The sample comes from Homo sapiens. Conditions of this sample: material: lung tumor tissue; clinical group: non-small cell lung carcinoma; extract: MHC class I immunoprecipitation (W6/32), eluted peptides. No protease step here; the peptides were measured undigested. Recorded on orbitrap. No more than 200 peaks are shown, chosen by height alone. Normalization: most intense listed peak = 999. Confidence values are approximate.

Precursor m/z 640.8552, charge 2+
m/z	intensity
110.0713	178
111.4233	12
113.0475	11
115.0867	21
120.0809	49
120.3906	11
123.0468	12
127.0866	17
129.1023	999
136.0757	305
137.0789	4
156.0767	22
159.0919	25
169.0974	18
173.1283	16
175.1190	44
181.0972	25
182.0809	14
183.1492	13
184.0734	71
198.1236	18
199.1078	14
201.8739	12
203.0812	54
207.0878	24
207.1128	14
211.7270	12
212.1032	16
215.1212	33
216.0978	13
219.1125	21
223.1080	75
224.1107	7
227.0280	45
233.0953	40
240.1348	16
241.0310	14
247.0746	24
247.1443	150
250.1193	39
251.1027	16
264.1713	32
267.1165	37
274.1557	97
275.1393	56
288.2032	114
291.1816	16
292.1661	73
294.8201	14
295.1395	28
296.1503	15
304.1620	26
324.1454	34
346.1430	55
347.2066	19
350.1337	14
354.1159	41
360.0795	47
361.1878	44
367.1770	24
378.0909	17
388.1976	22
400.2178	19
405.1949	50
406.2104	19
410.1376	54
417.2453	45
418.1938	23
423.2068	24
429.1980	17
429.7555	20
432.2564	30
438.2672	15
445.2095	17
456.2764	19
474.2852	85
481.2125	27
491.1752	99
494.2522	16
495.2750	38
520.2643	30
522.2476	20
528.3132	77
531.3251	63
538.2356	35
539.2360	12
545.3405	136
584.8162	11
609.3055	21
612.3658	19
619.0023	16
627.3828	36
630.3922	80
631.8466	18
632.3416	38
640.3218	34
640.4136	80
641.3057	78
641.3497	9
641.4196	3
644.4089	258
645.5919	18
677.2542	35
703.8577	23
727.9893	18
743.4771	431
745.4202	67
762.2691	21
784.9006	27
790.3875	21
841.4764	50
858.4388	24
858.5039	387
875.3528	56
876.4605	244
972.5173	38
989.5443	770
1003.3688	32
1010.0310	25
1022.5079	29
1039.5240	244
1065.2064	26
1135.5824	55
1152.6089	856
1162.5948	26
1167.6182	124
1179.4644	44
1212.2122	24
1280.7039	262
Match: KYMDVVKERI (99%)
PTMs: none; Mass error: +0.0 ppm; Protein's organism: Homo sapiens; Order not fixed by the main ion series: R9-I10
Annotated peaks: 288.20 y2, 417.25 y3, 545.34 y4, 644.41 y5, 743.48 y6, 858.50 y7, 429.76 y7^2, 989.54 y8, 495.28 y8^2, 1152.61 y9, 292.17 b2, 423.21 b3, 538.24 b4, 400.22 y3-NH3, 528.31 y4-NH3, 627.38 y5-NH3, 841.48 y7-NH3, 972.52 y8-NH3, 1135.58 y9-NH3, 274.16 b2-H2O, 275.14 b2-NH3, 405.19 b3-H2O, 264.17 a2, 631.85 parent-H2O^2, 632.34 parent-NH3^2, 1280.70 parent, 247.07 int. MD, 346.14 int. MDV, 410.14 int. YMD, 445.21 int. MDVV, 136.08 immonium Y, 137.08 immonium Y M+1, 539.24 b4 M+1